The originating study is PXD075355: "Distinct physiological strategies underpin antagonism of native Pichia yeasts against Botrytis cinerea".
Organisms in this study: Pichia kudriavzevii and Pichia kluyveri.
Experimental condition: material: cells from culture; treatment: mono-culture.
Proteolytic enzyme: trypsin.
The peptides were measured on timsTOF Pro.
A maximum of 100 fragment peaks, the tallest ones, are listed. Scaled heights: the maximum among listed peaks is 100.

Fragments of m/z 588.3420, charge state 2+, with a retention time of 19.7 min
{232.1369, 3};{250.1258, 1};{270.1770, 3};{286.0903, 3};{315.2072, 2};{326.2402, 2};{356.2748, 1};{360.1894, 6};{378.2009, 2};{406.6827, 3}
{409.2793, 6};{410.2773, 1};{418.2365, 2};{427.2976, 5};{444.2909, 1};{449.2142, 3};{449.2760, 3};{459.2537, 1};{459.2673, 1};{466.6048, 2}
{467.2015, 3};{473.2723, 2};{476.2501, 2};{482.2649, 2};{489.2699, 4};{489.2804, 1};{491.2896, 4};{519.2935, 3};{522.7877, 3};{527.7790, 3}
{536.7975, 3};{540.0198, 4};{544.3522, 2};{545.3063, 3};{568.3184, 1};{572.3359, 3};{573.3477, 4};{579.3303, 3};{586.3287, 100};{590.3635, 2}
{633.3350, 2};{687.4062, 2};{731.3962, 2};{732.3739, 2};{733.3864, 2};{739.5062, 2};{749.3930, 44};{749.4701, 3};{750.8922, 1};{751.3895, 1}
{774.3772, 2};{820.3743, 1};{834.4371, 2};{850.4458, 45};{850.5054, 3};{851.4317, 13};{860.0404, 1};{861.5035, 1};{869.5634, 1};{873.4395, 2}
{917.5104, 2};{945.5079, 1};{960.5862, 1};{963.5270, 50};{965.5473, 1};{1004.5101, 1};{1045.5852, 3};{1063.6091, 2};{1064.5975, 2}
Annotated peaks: 232.1369 y2, 326.2402 b3, 360.1894 internal-LTY-H2O, 378.2009 internal-LTY, 409.2793 b4-H2O, 418.2365 y4, 427.2976 b4, 482.2649 y9(2+), 489.2804 y5, 522.7877 y10-H2O(2+), 568.3184 y6-H2O, 572.3359 b5-H2O, 579.3303 precursor-H2O(2+), 586.3287 y6, 590.3635 b5, 687.4062 b6, 731.3962 y7-H2O, 732.3739 y7-NH3, 749.3930 y7, 850.4458 y8, 945.5079 y9-H2O, 963.5270 y9, 1045.5852 y10-NH3
Possible sequences:
  LVLTYPASVGR (secure)
Modified residues: none
Chemical formula: C54H90N14O15
Intensity explained: 72%
Backbone bonds with an ion: 7 of 10
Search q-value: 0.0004
Measured neutral mass: 1174.669 Da
Residues whose order the peaks leave open: L1-V2, S8-V9, G10-R11